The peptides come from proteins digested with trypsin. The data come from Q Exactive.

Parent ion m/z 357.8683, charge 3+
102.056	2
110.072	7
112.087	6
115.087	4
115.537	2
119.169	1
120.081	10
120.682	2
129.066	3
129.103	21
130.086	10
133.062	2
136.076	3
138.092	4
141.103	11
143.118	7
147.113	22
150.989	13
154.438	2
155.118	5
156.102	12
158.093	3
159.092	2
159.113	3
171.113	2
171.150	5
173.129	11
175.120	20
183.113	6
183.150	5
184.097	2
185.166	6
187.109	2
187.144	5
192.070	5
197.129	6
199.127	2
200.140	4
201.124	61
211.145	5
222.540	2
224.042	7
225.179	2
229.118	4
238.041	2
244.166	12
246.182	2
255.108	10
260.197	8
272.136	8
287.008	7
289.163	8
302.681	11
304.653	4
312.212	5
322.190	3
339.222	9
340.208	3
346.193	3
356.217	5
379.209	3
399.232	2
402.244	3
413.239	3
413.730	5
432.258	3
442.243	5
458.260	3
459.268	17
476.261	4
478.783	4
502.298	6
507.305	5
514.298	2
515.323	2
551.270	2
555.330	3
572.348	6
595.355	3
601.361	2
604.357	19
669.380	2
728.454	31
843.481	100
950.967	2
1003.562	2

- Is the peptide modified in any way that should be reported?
  Nope.

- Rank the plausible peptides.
  DIDRIGINR, secure

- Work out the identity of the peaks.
  immonium R-NH3 112.087
int IG-CO 143.118
y1-NH3 158.093
int IG 171.113
y1 175.120
a2 201.124
b2 229.118
y2-NH3 272.136
y2 289.163
y6-NH3++ 356.217
y3 402.244
y7-H2O++ 413.239
y7-NH3++ 413.730
y4-NH3 442.243
y4 459.268
y8++ 478.783
y5-NH3 555.330
y5 572.348
y6 728.454
y7 843.481

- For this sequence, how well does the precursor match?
  Compared with the calculated m/z (357.8684), the error amounts to -0.2 ppm.

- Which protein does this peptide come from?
  ATP-dependent DNA helicase PcrA (pcrA, O34580), residues 103 to 111.

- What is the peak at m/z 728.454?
  Peak m/z 728.454 -> y6: the last 6 residues (RIGINR), charge 1+.